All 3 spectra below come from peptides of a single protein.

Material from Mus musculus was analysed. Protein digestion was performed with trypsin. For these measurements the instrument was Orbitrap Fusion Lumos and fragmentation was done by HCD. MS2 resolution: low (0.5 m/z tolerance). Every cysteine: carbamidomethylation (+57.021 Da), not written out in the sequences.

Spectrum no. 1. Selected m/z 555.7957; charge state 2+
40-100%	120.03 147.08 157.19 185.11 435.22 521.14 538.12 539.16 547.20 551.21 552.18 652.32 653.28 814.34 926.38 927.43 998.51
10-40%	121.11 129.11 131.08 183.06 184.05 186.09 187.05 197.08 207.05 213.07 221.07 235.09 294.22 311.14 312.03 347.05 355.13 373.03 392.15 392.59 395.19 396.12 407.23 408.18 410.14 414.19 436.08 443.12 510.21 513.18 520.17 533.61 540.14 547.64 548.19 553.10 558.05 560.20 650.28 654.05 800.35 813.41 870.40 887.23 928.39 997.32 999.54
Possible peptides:
1. (pyro)-QLSFTGVTFK	99%
Interpreted peaks: 120.03 F immonium; 129.11 y1-H2O; 147.08 y1; 197.08 a2; 207.05 b2-H2O; 294.22 y2; 312.03 b3; 395.19 y3; 551.21 y5; 560.20 b5; 652.32 y6; 999.54 y9

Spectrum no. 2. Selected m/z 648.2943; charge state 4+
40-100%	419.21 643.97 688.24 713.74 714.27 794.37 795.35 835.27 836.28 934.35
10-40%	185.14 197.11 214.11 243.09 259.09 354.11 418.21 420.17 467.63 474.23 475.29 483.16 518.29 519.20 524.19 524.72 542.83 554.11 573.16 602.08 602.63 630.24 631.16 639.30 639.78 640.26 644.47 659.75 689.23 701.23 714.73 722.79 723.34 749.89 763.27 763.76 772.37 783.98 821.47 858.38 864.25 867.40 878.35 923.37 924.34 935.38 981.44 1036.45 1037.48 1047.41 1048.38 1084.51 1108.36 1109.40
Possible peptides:
1. QLLHWCGDDFDGVIVFDECHK	99%
Interpreted peaks: 214.11 a2; 418.21 y6^2; 467.63 y7^2; 474.23 b4-H2O; 475.29 b4-NH3; 524.19 y8^2; 573.16 y4; 602.63 y10^2; 643.97 p-H2O^4; 659.75 y11^2; 688.24 y5; 689.23 y5 13C; 722.79 b12^2; 763.27 b13-H2O^2; 772.37 b13^2; 821.47 y20^3 or b6-NH3; 835.27 y6; 836.28 y6 13C; 867.40 a7; 878.35 b15^2 or b7-NH3; 934.35 y7; 935.38 y7 13C; 1047.41 y8; 1048.38 y8 13C; 1108.36 b9-NH3; 1109.40 b9-NH3 13C

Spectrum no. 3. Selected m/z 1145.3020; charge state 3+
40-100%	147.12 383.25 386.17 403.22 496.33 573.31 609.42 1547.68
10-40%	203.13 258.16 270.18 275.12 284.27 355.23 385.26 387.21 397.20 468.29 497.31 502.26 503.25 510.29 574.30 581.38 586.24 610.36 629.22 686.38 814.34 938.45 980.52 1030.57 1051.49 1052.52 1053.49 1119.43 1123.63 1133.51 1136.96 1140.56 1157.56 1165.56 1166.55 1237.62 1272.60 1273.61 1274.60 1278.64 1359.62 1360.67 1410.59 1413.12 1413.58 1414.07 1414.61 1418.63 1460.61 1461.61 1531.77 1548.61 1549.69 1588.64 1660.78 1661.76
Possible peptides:
1. IVGLIIPANCVSPLVNLLSTSDQSQQLAVQQK	99%
Interpreted peaks: 147.12 y1; 258.16 y2-NH3; 270.18 b3; 275.12 y2; 355.23 a4; 383.25 b4; 385.26 y3-H2O; 386.17 y3-NH3; 387.21 y3-NH3 13C; 403.22 y3; 468.29 a5; 496.33 b5; 497.31 b5 13C; 502.26 y4; 503.25 y4 13C; 573.31 y5; 574.30 y5 13C; 581.38 a6; 609.42 b6; 610.36 b6 13C; 686.38 y6; 814.34 y7; 1051.49 b10; 1140.56 y10-NH3; 1157.56 y10; 1237.62 b12 or b24-H2O^2; 1272.60 y11; 1359.62 y12; 1360.67 y12 13C; 1413.58 y26^2; 1547.68 y14; 1548.61 y14 13C; 1660.78 y15; 1661.76 y15 13C

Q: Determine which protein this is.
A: Protein strawberry notch homolog 1 (Sbno1, Q689Z5).

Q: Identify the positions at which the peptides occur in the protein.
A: QLLHWCGDDFDGVIVFDECHK (418-438), QLSFTGVTFK (533-542), IVGLIIPANCVSPLVNLLSTSDQSQQLAVQQK (1342-1373).

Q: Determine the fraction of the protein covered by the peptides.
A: 5%, that is 63 of 1390 residues.